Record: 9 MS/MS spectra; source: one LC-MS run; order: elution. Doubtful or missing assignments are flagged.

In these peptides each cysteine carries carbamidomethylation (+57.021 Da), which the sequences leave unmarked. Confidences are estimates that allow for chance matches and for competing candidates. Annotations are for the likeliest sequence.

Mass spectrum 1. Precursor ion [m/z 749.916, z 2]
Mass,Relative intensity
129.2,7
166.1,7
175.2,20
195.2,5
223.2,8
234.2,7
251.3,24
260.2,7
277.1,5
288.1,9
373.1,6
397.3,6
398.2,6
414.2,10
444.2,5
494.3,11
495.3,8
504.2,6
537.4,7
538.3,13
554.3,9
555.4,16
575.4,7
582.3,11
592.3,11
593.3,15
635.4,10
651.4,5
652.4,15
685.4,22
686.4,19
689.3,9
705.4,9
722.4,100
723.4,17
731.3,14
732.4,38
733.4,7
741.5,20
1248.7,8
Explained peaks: y11 at 1248.7, b2 +LH at 251.3, b3 +Y at 414.2, y1-H2O at 129.2, b2-NH3 at 234.2, b3-NH3 at 397.3, a2 at 223.2
Peptide call: LHYSEKPPVSITK
ID confidence: probable
Close rivals: n/a
Mods: none | Cleavages seen: 2 of 12 | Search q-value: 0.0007 | Observed mass: 1497.817 Da | Stretches of unproven order: L1-H2, S4-K13

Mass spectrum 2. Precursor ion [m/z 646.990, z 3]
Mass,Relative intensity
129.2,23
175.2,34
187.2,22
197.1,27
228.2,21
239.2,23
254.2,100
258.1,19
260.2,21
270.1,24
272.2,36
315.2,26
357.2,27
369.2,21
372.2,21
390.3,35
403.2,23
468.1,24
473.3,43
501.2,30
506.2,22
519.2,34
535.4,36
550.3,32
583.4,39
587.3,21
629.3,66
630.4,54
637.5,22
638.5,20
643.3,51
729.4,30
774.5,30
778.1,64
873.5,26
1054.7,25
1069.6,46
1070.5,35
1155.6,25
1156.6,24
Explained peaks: y1 +R at 175.2, y3 +HG at 369.2, y4 +H at 506.2, y6 +MH at 774.5, y7 +V at 873.5, y9 +PV at 1069.6, y9^2+ at 535.4, y13^2+ at 729.4, y14^2+ +P at 778.1, y14^3+ at 519.2, b3 +LTG at 272.2, b12^2+ at 583.4, b2-H2O at 197.1, a2 at 187.2, y5 or y11^2+ at 643.3, y9 isotope at 1070.5
Peptide call: LTGLPGDESPVVMHHHGR
ID confidence: confident
Close rivals: n/a
Mods: none | Cleavages seen: 9 of 17 | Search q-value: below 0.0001 | Observed mass: 1937.948 Da | Stretches of unproven order: L1-G3, G6-S9, P10-V11, M13-H14, H16-G17

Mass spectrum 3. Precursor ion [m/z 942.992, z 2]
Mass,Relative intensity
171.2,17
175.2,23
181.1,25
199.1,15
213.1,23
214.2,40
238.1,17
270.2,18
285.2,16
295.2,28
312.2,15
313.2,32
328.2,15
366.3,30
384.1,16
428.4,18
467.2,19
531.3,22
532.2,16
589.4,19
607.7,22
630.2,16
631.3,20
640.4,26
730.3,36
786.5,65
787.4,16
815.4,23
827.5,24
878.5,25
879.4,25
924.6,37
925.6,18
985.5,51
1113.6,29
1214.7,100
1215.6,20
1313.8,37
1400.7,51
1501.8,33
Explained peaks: y1 +R at 175.2, y5 at 589.4, y7 +HT at 827.5, y9 +GT at 985.5, y10 +Q at 1113.6, y11 +T at 1214.7, y12 +V at 1313.8, y13 +S at 1400.7, y14 +T at 1501.8, b4 at 313.2, b5 +A at 384.1, b4-H2O at 295.2, b5-H2O at 366.3, b6-H2O at 467.2, a4 at 285.2, y11 isotope at 1215.6
Peptide call: GGPTATSVTQGTHTTLVTR
ID confidence: confident
Close rivals: n/a
Mods: none | Cleavages seen: 10 of 18 | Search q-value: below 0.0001 | Observed mass: 1883.969 Da | Stretches of unproven order: G1-T4, G11-T12, H13-T14, T15-T18

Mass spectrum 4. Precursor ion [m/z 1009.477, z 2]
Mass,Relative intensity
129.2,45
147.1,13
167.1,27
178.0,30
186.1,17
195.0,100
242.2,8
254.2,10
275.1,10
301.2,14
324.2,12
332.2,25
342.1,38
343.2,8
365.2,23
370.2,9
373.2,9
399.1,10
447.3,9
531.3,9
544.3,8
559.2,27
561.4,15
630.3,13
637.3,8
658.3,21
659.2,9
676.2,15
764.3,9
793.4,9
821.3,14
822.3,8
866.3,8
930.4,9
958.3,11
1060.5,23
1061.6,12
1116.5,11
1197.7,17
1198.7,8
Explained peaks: y1 +K at 147.1, y2 +K at 275.1, y3 +G at 332.2, y4 +D at 447.3, y5 +N at 561.4, y6 +D at 676.2, y10 at 1060.5, y11 +H at 1197.7, b2 +GH at 195.0, b3 +F at 342.1, b4 +G at 399.1, b5 +C at 559.2, b6 +V at 658.3, b7 +Y at 821.3, b8 +H at 958.3, b10 +GT at 1116.5, y1-H2O at 129.2, y5-NH3 at 544.3, b2-NH3 at 178.0, b3-H2O at 324.2, a2 at 167.1, a6 at 630.3, a7 at 793.4, a8 at 930.4, a5 or y10^2+ at 531.3, b6 isotope at 659.2, b7 isotope at 822.3, y10 isotope at 1061.6, y11 isotope at 1198.7
Peptide call: GHFGCVYHGTLLDNDGKK
ID confidence: confident
Close rivals: n/a
Mods: only the fixed ones | Cleavages seen: 14 of 17 | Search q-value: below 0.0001 | Observed mass: 2016.939 Da | Stretches of unproven order: G1-H2, G9-T10

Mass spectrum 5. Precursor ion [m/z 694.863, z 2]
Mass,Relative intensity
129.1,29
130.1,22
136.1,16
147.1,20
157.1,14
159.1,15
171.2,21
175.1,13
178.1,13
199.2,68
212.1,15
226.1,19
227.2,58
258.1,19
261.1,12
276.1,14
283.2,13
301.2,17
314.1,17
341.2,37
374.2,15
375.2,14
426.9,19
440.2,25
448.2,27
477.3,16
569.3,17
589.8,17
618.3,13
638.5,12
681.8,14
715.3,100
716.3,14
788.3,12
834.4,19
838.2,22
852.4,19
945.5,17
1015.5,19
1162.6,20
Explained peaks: y1 +K at 147.1, y2 +E at 276.1, y3 +V at 375.2, y5 +NE at 618.3, y6 +P at 715.3, y7 +H at 852.4, y7^2+ at 426.9, y8 +Y at 1015.5, y9 +F at 1162.6, y10^2+ +L at 638.5, b2 +IL at 227.2, b3 +F at 374.2, y1-H2O at 129.1, y2-H2O at 258.1, y7-H2O at 834.4, a2 at 199.2, immonium Y at 136.1, y6 isotope at 716.3
Peptide call: ILFYHPNEVEK
ID confidence: confident
Close rivals: n/a
Mods: none | Cleavages seen: 9 of 10 | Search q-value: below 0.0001 | Observed mass: 1387.711 Da | Stretches of unproven order: N7-E8

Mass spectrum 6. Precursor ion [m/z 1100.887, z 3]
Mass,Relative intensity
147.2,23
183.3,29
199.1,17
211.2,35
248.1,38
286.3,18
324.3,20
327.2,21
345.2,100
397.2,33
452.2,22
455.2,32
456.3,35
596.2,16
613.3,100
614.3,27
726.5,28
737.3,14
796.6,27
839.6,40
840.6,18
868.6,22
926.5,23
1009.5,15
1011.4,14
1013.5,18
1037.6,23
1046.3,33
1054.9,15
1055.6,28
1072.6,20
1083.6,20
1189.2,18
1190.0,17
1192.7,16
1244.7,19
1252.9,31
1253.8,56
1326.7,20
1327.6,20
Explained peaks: y1 +K at 147.2, y2 +T at 248.1, y3 +P at 345.2, y7 at 796.6, y12 at 1192.7, b7 at 613.3, b8 +L at 726.5, b9 +L at 839.6, b10 +S at 926.5, b11 +S at 1013.5, b14 +SPE at 1326.7, b18^2+ at 868.6, b21^2+ +GTQ at 1011.4, b22^2+ +S at 1054.9, b26^2+ at 1189.2, b27^2+ +Q at 1252.9, y3-H2O at 327.2, y4-NH3 at 456.3, b12-NH3 at 1083.6, a12 at 1072.6, b7 isotope at 614.3, b9 isotope at 840.6, b14 isotope at 1327.6
Peptide call: RGAAAADLLSSSPESQHGGTQSPGGGQPLLQPTK
ID confidence: probable
Close rivals: n/a
Mods: none | Cleavages seen: 14 of 33 | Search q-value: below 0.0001 | Observed mass: 3299.639 Da | Stretches of unproven order: R1-D7, S12-E14, S15-G18, G19-Q21, P23-G26, P28-Q31

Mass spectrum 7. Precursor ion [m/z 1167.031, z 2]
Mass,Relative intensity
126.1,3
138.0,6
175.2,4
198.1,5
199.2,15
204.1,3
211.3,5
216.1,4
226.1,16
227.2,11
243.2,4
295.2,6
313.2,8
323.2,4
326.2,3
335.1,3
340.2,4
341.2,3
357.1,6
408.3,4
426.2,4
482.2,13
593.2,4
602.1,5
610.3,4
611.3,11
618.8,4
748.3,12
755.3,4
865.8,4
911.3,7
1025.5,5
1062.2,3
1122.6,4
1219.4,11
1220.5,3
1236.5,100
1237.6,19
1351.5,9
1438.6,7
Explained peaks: y1 +R at 175.2, y2 +C at 335.1, y3 +F at 482.2, y4 +E at 611.3, y5 +H at 748.3, y6 +Y at 911.3, y7 +N at 1025.5, y9 +PN at 1236.5, y9^2+ at 618.8, y10 +D at 1351.5, y11 +S at 1438.6, b2 +IL at 227.2, y4-H2O at 593.2, y9-NH3 at 1219.4, a2 at 199.2, y9-NH3 isotope at 1220.5, y9 isotope at 1237.6
Peptide call: ILENPQSLSDPNNYHEFCR
ID confidence: confident
Close rivals: n/a
Mods: only the fixed ones | Cleavages seen: 11 of 18 | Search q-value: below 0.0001 | Observed mass: 2332.047 Da | Stretches of unproven order: E3-L8, P11-N12

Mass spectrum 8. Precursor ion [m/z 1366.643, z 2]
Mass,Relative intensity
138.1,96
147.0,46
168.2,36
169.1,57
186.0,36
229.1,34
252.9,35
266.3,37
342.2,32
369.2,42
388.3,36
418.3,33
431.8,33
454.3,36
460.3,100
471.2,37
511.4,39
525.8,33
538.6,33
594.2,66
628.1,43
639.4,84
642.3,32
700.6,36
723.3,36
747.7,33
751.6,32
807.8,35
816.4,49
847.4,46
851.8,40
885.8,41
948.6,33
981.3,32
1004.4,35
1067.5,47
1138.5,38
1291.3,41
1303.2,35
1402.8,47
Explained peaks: y1 +K at 147.0, y4 +DVV at 460.3, y10 at 1067.5, y11 +A at 1138.5, y13 +TY at 1402.8, b5 at 471.2, b2-H2O at 169.1
Peptide call: ADVNAQSSTGNTALTYACAGGYVDVVK
ID confidence: possible
Close rivals: n/a
Observed mass: 2731.271 Da

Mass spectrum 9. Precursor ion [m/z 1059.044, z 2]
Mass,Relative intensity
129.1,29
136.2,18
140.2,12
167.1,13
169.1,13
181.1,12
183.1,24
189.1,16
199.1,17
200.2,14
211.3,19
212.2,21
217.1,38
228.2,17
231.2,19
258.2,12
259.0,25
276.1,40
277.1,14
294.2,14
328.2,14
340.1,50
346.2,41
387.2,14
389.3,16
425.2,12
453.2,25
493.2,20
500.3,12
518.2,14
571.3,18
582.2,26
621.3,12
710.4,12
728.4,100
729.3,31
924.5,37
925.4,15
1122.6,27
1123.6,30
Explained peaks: y2 +EK at 276.1, y3 +L at 389.3, y4 +E at 518.2, y6 +PL at 728.4, y8 +PV at 924.5, y10 +PT at 1122.6, b2 +SE at 217.1, b3 +E at 346.2, b4 +F at 493.2, b5 +Q at 621.3, y1-H2O at 129.1, y2-H2O at 258.2, y2-NH3 at 259.0, y4-H2O at 500.3, y6-H2O at 710.4, b2-H2O at 199.1, b3-H2O at 328.2, a2 at 189.1, y6 isotope at 729.3, y8 isotope at 925.4
Peptide call: SEEFQFLNPTPVPLELEK
ID confidence: confident
Close rivals: n/a
Mods: none | Cleavages seen: 10 of 17 | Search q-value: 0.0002 | Observed mass: 2116.073 Da | Stretches of unproven order: S1-E2, F6-N8, P9-T10, P11-V12, P13-L14, E17-K18

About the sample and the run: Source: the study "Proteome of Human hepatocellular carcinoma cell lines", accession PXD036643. Organism: Homo sapiens. Conditions of this sample: run type: fraction series; strain: HCCLM3; material: cultured cells; health: hepatocellular carcinoma; medium: DMEM with 10% fetal bovine serum; extract: whole-cell lysate tryptic peptides, high-pH reversed-phase fractionated; fraction: 4. Cleavage enzyme: trypsin. The mass spectrometer used was Q Exactive HF, with HCD as the fragmentation method. MS2 resolution: low (0.5 m/z tolerance).